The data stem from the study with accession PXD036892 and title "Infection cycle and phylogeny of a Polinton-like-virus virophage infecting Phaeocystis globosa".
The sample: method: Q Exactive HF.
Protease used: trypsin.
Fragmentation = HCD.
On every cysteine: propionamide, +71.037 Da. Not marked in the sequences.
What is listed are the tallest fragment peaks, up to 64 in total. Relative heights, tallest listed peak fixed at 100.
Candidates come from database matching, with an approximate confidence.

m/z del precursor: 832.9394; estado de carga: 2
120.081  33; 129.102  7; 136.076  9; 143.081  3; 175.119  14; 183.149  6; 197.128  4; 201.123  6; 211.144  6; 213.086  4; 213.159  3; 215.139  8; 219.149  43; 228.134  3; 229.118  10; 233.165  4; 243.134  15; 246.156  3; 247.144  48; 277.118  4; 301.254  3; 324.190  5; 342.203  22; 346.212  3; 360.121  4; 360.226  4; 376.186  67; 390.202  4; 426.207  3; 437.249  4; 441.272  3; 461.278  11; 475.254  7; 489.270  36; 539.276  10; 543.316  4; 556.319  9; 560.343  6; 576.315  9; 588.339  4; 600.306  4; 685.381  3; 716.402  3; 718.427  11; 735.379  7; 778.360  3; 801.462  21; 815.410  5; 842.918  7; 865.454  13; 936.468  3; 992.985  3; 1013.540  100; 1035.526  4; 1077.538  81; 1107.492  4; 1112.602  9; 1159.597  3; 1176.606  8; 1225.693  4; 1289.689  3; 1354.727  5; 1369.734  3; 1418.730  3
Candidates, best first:
1. FVELVPDM(ox)PLAYVR | very strong
PTMs: oxidation on M8 | Formula: C78H121N17O21S | Calculated mass: 1663.8644 Da | Matched intensity: 84% | Observed mass: 1663.864 Da | Order not fixed by the main ion series: F1-V2, P6-D7, P9-A11, Y12-V13
Peak identities: 120.081 [immonium F], 136.076 [immonium Y], 175.119 [y1], 183.149 [int. PL-CO], 197.128 [int. VP], 201.123 [int. VE-CO], 211.144 [int. PL], 213.086 [int. PD], 213.159 [int. LV], 215.139 [int. EL-CO], 219.149 [a2], 229.118 [int. VE], 243.134 [int. EL], 247.144 [b2], 324.190 [int. VEL-H2O], 342.203 [int. VEL], 360.121 [int. PDM(ox)], 376.186 [b3], 437.249 [y3], 441.272 [int. VELV], 461.278 [a4], 489.270 [b4], 539.276 [y9++], 560.343 [a5], 588.339 [b5], 718.427 [y6], 801.462 [y7-CH4SO], 865.454 [y7], 1013.540 [y9-CH4SO], 1077.538 [y9], 1112.602 [y10-CH4SO], 1176.606 [y10], 1225.693 [y11-CH4SO], 1289.689 [y11], 1354.727 [y12-CH4SO], 1418.730 [y12]